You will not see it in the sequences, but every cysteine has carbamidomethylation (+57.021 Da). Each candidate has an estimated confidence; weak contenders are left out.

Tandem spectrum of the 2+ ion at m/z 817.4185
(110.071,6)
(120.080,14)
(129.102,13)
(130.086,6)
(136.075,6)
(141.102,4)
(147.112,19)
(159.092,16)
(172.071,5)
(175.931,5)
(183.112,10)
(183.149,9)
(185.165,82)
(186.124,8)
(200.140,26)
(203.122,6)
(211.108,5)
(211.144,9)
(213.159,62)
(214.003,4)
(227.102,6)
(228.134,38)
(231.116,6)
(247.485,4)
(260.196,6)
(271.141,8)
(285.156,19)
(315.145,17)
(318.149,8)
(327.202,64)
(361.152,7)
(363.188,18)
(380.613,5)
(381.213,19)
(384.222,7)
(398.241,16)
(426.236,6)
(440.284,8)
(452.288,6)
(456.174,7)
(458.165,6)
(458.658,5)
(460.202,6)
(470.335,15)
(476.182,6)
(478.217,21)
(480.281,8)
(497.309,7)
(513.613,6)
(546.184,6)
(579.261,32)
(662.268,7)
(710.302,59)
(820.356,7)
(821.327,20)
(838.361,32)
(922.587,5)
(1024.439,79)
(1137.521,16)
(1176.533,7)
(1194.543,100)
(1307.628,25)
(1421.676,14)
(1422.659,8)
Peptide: VLNLGLWQMTDSEK
ID confidence: 0.99
Formula: C72H116N18O23S | Explained intensity: 78% | Cleavages seen: 11 of 13 | Neutral mass: 1632.822 Da | Residues whose order the peaks leave open: V1-L2, S12-E13
Peak annotations: 129.102 y1-H2O, 130.086 y1-NH3, 147.112 y1, 159.092 imm W, 185.165 a2, 200.140 int LN-CO, 213.159 b2, 228.134 int LN, 285.156 int NLG, 315.145 int WQ, 327.202 b3, 361.152 int QMT, 363.188 y3, 398.241 int LNLG, 440.284 b4, 460.202 y4-H2O, 476.182 int QMTD, 478.217 y4, 480.281 b5-NH3, 497.309 b5, 579.261 y5, 710.302 y6, 820.356 y7-H2O, 821.327 y7-NH3, 838.361 y7, 1024.439 y8, 1137.521 y9, 1176.533 y10-H2O, 1194.543 y10, 1307.628 y11, 1421.676 y12

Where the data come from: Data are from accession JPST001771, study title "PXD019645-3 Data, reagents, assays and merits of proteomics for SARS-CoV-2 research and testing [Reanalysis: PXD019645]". Sample details: material: cells. Enzyme used for proteolysis: trypsin. Acquired on Orbitrap Fusion Lumos.